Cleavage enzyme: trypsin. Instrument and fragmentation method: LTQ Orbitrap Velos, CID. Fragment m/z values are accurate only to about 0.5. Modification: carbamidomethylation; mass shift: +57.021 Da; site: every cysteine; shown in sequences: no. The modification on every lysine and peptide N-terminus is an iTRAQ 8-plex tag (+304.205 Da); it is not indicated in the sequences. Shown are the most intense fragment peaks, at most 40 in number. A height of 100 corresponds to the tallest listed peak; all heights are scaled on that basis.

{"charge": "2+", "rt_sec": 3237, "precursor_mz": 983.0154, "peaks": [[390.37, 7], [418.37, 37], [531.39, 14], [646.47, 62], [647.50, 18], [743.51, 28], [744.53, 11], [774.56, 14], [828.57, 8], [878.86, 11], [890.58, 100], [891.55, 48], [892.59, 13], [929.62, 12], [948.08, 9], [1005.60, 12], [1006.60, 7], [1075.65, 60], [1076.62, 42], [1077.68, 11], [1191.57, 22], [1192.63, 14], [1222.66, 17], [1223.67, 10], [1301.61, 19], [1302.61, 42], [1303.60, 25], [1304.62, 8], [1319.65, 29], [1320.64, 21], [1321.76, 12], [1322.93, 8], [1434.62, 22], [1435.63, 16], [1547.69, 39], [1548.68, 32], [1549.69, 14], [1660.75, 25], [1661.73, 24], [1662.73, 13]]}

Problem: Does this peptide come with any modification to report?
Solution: No, there is none to report.

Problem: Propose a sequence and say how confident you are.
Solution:
#1 ILDQGEDFPASELAR 99%

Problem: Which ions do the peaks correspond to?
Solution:
390.37,a1
418.37,b1
531.39,b2
646.47,y6 or b3
743.51,y7
744.53,y7+i
774.56,b4
890.58,y8
891.55,y8+i
1005.60,y9
1006.60,y9+i
1075.65,b7
1076.62,b7+i
1191.57,y11
1192.63,y11+i
1222.66,b8
1223.67,b8+i
1301.61,b9-H2O or y12-H2O
1302.61,b9-NH3 or y12-NH3
1319.65,y12 or b9
1434.62,y13
1435.63,y13+i
1547.69,y14
1548.68,y14+i

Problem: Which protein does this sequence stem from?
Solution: Endoplasmic reticulum resident protein 29 (Erp29, P52555, Rattus norvegicus), residues 209 to 223.

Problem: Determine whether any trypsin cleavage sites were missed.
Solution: No, none.